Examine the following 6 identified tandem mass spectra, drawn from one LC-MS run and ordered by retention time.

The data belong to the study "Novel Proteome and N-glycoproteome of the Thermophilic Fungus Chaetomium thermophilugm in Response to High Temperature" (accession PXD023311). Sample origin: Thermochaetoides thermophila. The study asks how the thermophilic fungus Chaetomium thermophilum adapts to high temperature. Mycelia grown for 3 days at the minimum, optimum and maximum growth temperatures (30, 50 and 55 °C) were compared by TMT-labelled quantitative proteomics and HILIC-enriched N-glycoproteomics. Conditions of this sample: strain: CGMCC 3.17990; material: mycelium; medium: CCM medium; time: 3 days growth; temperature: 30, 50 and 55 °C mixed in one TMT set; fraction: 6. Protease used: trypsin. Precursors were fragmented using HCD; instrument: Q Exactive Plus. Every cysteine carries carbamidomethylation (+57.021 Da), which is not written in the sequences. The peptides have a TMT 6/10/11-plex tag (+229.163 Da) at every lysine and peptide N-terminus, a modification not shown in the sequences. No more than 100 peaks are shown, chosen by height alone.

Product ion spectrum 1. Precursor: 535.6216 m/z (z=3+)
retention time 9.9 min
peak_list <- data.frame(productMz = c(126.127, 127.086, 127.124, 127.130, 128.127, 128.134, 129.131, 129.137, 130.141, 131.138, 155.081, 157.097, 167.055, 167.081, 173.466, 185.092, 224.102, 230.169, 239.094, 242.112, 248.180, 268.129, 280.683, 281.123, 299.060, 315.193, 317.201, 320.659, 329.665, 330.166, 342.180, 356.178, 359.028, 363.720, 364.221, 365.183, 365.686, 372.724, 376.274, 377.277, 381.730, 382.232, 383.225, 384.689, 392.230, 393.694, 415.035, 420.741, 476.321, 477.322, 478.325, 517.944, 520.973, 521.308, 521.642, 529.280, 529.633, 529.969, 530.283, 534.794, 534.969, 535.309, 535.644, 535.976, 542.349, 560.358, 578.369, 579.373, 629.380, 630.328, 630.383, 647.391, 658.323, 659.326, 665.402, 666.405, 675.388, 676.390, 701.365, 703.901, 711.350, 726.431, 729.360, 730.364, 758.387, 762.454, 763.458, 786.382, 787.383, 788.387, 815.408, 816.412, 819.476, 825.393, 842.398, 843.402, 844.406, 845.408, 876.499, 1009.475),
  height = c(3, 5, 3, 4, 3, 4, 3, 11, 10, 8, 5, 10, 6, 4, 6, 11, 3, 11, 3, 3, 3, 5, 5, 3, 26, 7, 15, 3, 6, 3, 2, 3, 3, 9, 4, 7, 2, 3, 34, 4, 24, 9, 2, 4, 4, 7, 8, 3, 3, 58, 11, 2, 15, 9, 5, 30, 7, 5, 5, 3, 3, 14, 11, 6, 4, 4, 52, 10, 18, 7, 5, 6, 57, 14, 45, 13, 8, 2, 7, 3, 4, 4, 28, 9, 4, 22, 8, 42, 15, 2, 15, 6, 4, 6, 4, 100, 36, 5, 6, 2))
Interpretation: SPDEAGGPSTTK
Confidence: confident
Fragment annotation: 376.274 = y1, 477.322 = y2, 578.369 = y3, 665.402 = y4, 762.454 = y5, 381.730 = y5^2, 819.476 = y6, 876.499 = y7, 317.201 = b1, 529.280 = b3, 658.323 = b4, 729.360 = b5, 786.382 = b6, 843.402 = b7, 560.358 = y3-H2O, 280.683 = y3-H2O^2, 647.391 = y4-H2O, 372.724 = y5-H2O^2, 711.350 = b5-H2O, 825.393 = b7-H2O, 1009.475 = b9-H2O, 630.328 = a4, 701.365 = a5, 758.387 = a6, 815.408 = a7, 127.086 = internal GP-CO, 155.081 = internal GP, 157.097 = internal PS-CO, 167.081 = internal PS-H2O, 185.092 = internal PS, 224.102 = internal GPS-H2O, 242.112 = internal GPS, 230.169 = cleaved tag, 126.127 = reporter, 127.124 = reporter, 127.130 = reporter, 128.127 = reporter, 128.134 = reporter, 129.131 = reporter, 129.137 = reporter, 130.141 = reporter, 131.138 = reporter, 377.277 = y1 M+1, 382.232 = y5^2 M+1, 478.325 = y2 M+1, 530.283 = b3 M+1, 579.373 = y3 M+1, 659.326 = b4 M+1, 666.405 = y4 M+1, 730.364 = b5 M+1, 763.458 = y5 M+1, 787.383 = b6 M+1, 788.387 = b6 M+2, 816.412 = a7 M+1, 844.406 = b7 M+1, 845.408 = b7 M+2

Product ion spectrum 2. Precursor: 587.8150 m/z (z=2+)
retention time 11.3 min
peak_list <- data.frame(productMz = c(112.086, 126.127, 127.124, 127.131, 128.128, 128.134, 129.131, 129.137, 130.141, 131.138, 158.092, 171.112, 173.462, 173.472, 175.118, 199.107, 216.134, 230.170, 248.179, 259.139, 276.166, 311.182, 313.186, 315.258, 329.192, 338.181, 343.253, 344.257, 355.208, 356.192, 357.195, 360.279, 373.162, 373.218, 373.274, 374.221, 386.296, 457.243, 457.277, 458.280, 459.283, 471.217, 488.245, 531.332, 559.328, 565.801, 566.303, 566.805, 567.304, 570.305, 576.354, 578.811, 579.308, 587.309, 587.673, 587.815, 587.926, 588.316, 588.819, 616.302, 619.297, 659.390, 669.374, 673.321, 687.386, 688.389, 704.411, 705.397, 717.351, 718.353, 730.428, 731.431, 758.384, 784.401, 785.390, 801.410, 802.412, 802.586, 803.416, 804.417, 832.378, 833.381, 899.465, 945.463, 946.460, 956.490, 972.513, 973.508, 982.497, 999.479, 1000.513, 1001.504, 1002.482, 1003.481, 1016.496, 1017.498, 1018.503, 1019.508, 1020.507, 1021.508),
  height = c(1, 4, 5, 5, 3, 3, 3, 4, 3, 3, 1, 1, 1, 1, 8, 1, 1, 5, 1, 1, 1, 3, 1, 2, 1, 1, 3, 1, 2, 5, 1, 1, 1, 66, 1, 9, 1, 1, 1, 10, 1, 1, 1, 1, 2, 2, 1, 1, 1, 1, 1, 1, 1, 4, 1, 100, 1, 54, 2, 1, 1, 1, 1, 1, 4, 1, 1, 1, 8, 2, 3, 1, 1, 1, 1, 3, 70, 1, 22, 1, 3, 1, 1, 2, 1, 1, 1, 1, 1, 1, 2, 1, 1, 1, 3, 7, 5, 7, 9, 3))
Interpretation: LDTQDPTR
Confidence: confident
Fragment annotation: 175.118 = y1, 276.166 = y2, 373.218 = y3, 488.245 = y4, 616.302 = y5, 717.351 = y6, 832.378 = y7, 343.253 = b1, 458.280 = b2, 559.328 = b3, 687.386 = b4, 802.412 = b5, 899.465 = b6, 1000.513 = b7, 158.092 = y1-NH3, 259.139 = y2-NH3, 355.208 = y3-H2O, 356.192 = y3-NH3, 471.217 = y4-NH3, 669.374 = b4-H2O, 784.401 = b5-H2O, 785.390 = b5-NH3, 982.497 = b7-H2O, 315.258 = a1, 531.332 = a3, 659.390 = a4, 972.513 = a7, 578.811 = precursor-H2O^2, 587.815 = precursor^2, 171.112 = internal PT-CO, 199.107 = internal PT, 112.086 = immonium R-NH3, 230.170 = cleaved tag, 126.127 = reporter, 127.124 = reporter, 127.131 = reporter, 128.128 = reporter, 128.134 = reporter, 129.131 = reporter, 129.137 = reporter, 130.141 = reporter, 131.138 = reporter, 344.257 = b1 M+1, 357.195 = y3-NH3 M+1, 374.221 = y3 M+1, 459.283 = b2 M+1, 579.308 = precursor-H2O^2 M+1, 588.316 = precursor^2 M+1, 588.819 = precursor^2 M+2, 688.389 = b4 M+1, 718.353 = y6 M+1, 803.416 = b5 M+1, 804.417 = b5 M+2, 833.381 = y7 M+1, 973.508 = a7 M+1

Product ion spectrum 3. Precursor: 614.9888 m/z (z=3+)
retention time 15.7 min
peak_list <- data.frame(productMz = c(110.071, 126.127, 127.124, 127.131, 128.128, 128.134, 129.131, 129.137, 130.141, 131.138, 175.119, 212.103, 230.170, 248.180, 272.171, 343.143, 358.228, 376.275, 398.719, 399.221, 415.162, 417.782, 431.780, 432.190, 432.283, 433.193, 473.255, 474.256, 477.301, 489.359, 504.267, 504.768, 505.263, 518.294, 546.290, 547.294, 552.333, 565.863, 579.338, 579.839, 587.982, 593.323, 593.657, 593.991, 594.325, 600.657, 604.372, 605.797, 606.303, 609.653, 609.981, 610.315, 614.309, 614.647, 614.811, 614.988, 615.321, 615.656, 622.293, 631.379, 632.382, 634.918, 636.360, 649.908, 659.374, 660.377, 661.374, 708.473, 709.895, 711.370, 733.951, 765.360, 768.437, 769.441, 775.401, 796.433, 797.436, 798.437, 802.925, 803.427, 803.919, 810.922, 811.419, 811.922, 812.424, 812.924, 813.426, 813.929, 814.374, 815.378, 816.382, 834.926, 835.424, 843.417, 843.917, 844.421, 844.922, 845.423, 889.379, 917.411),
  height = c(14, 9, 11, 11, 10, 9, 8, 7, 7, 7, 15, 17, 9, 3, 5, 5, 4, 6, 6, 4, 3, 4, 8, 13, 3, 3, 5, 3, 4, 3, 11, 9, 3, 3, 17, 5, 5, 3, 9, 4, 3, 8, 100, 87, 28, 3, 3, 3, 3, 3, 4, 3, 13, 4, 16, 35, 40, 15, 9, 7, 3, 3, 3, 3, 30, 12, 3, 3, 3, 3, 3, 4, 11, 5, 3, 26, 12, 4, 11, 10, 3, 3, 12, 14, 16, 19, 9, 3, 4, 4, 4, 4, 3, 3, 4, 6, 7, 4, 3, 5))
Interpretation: QFKPM[Oxidation]DNFADR
Confidence: probable
Fragment annotation: 175.119 = y1, 622.293 = y5, 358.228 = b1, 431.780 = b3^2, 834.926 = b10^2, 917.411 = y8-CH4SO, 477.301 = a2, 593.657 = precursor-CH4SO^3, 614.988 = precursor^3, 230.170 = cleaved tag, 126.127 = reporter, 127.124 = reporter, 127.131 = reporter, 128.128 = reporter, 128.134 = reporter, 129.131 = reporter, 129.137 = reporter, 130.141 = reporter, 131.138 = reporter, 432.283 = b3^2 M+1, 593.991 = precursor-CH4SO^3 M+1, 594.325 = precursor-CH4SO^3 M+2, 615.321 = precursor^3 M+1, 615.656 = precursor^3 M+2, 835.424 = b10^2 M+1

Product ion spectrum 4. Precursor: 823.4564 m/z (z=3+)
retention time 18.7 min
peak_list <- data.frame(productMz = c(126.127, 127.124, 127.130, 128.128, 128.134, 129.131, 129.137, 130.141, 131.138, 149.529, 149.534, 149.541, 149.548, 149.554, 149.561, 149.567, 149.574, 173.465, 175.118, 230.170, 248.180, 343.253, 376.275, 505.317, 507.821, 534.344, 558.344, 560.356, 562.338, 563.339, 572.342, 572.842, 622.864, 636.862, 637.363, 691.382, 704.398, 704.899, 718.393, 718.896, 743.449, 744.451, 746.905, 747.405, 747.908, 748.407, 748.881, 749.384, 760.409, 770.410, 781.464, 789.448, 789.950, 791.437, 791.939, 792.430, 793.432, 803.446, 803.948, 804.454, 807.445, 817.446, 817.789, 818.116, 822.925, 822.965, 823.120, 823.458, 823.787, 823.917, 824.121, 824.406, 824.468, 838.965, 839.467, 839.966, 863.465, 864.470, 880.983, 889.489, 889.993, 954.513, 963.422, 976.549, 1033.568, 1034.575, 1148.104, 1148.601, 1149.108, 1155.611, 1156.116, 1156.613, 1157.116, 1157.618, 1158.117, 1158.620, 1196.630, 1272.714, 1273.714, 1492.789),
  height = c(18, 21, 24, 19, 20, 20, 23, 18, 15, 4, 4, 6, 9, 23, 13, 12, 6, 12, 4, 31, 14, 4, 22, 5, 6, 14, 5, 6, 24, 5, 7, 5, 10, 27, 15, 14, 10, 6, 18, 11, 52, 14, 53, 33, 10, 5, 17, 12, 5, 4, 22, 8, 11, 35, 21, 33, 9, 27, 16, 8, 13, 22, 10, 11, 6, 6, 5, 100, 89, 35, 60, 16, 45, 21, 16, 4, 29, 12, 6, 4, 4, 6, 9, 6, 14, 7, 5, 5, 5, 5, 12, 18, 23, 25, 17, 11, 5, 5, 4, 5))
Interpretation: IKQGEEEYGLATEGEK
Confidence: confident
Fragment annotation: 376.275 = y1, 505.317 = y2, 562.338 = y3, 691.382 = y4, 792.430 = y5, 863.465 = y6, 976.549 = y7, 1033.568 = y8, 1196.630 = y9, 343.253 = b1, 507.821 = b5^2, 572.342 = b6^2, 1272.714 = b7, 636.862 = b7^2, 718.393 = b8^2, 1492.789 = b9, 746.905 = b9^2, 803.446 = b10^2, 838.965 = b11^2, 889.489 = b12^2, 880.983 = b12-NH3^2, 817.446 = precursor-H2O^3, 823.458 = precursor^3, 230.170 = cleaved tag, 126.127 = reporter, 127.124 = reporter, 127.130 = reporter, 128.128 = reporter, 128.134 = reporter, 129.131 = reporter, 129.137 = reporter, 130.141 = reporter, 131.138 = reporter, 563.339 = y3 M+1, 572.842 = b6^2 M+1, 637.363 = b7^2 M+1, 718.896 = b8^2 M+1, 747.405 = b9^2 M+1, 747.908 = b9^2 M+2, 748.407 = b9^2 M+3, 793.432 = y5 M+1, 803.948 = b10^2 M+1, 804.454 = b10^2 M+2, 823.787 = precursor^3 M+1, 824.121 = precursor^3 M+2, 839.467 = b11^2 M+1, 839.966 = b11^2 M+2, 864.470 = y6 M+1, 889.993 = b12^2 M+1, 1034.575 = y8 M+1, 1273.714 = b7 M+1

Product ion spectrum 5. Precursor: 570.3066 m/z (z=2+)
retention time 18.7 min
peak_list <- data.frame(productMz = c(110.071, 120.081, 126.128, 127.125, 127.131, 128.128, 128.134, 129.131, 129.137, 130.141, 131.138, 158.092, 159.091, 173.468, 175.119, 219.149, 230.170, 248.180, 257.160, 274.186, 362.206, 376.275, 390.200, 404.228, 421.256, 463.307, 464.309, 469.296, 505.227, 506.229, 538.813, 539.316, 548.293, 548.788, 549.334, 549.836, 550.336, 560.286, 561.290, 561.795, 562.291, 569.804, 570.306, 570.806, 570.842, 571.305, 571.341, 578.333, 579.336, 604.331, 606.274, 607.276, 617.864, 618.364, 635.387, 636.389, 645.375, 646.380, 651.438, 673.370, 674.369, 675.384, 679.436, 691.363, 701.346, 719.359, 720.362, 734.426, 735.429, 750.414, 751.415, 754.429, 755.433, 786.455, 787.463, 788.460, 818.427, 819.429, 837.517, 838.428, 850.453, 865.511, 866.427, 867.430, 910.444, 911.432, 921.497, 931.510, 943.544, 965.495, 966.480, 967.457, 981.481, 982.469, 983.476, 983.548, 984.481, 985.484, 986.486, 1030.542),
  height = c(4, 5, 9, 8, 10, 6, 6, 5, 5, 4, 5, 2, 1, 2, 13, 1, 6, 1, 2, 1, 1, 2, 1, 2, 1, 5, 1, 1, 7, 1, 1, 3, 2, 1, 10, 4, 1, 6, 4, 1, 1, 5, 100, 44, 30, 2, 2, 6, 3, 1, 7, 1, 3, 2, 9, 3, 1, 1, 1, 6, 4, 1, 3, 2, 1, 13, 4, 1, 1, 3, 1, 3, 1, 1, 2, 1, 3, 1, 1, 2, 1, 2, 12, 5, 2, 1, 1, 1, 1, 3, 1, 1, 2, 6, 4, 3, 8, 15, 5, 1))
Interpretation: CDTIFVR
Confidence: confident
Fragment annotation: 175.119 = y1, 274.186 = y2, 421.256 = y3, 635.387 = y5, 750.414 = y6, 390.200 = b1, 505.227 = b2, 606.274 = b3, 719.359 = b4, 866.427 = b5, 965.495 = b6, 158.092 = y1-NH3, 257.160 = y2-NH3, 404.228 = y3-NH3, 701.346 = b4-H2O, 362.206 = a1, 691.363 = a4, 838.428 = a5, 570.306 = precursor^2, 120.081 = immonium F, 230.170 = cleaved tag, 126.128 = reporter, 127.125 = reporter, 127.131 = reporter, 128.128 = reporter, 128.134 = reporter, 129.131 = reporter, 129.137 = reporter, 130.141 = reporter, 131.138 = reporter, 506.229 = b2 M+1, 570.806 = precursor^2 M+1, 571.305 = precursor^2 M+2, 607.276 = b3 M+1, 636.389 = y5 M+1, 720.362 = b4 M+1, 751.415 = y6 M+1, 867.430 = b5 M+1

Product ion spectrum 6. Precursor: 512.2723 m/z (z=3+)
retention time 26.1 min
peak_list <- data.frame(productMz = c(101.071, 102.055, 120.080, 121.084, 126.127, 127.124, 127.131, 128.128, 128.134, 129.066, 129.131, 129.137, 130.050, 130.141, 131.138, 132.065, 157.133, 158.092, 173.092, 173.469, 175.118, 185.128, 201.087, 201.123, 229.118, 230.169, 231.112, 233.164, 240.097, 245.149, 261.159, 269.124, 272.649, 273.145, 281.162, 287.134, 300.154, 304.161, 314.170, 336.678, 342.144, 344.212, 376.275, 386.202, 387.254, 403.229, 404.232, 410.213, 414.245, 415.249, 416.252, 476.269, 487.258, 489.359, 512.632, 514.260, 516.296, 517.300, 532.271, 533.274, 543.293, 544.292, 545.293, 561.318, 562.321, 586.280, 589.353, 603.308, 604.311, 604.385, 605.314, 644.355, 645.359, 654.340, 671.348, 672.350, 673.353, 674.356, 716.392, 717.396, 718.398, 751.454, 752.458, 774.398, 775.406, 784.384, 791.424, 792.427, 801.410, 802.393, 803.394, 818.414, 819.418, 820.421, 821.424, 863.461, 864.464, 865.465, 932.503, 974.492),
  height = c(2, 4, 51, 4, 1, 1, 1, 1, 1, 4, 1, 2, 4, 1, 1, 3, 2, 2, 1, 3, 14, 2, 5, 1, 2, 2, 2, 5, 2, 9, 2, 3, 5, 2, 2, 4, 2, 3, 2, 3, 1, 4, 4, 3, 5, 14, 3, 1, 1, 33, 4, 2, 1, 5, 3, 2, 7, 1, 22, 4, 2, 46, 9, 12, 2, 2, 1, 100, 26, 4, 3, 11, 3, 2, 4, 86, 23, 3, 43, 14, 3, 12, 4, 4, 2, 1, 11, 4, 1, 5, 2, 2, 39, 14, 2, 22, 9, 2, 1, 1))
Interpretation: GGAEQFIAEVER
Confidence: confident
Fragment annotation: 175.118 = y1, 304.161 = y2, 403.229 = y3, 532.271 = y4, 603.308 = y5, 716.392 = y6, 863.461 = y7, 344.212 = b2, 415.249 = b3, 544.292 = b4, 672.350 = b5, 819.418 = b6, 932.503 = b7, 158.092 = y1-NH3, 287.134 = y2-NH3, 386.202 = y3-NH3, 514.260 = y4-H2O, 586.280 = y5-NH3, 974.492 = y8-NH3, 487.258 = y8-H2O^2, 654.340 = b5-H2O, 801.410 = b6-H2O, 802.393 = b6-NH3, 387.254 = a3, 516.296 = a4, 644.355 = a5, 791.424 = a6, 129.066 = internal GA, 157.133 = internal IA-CO, 173.092 = internal AE-CO, 185.128 = internal IA, 201.087 = internal AE, 201.123 = internal EV-CO, 229.118 = internal EV, 233.164 = internal FI-CO, 261.159 = internal FI, 300.154 = internal AEV, 314.170 = internal IAE, 101.071 = immonium Q, 102.055 = immonium E, 120.080 = immonium F, 230.169 = cleaved tag, 126.127 = reporter, 127.124 = reporter, 127.131 = reporter, 128.128 = reporter, 128.134 = reporter, 129.131 = reporter, 129.137 = reporter, 130.141 = reporter, 131.138 = reporter, 121.084 = immonium F M+1, 404.232 = y3 M+1, 416.252 = b3 M+1, 517.300 = a4 M+1, 533.274 = y4 M+1, 545.293 = b4 M+1, 604.311 = y5 M+1, 605.314 = y5 M+2, 645.359 = a5 M+1, 673.353 = b5 M+1, 674.356 = b5 M+2, 717.396 = y6 M+1, 718.398 = y6 M+2, 792.427 = a6 M+1, 803.394 = b6-NH3 M+1, 820.421 = b6 M+1, 821.424 = b6 M+2, 864.464 = y7 M+1, 865.465 = y7 M+2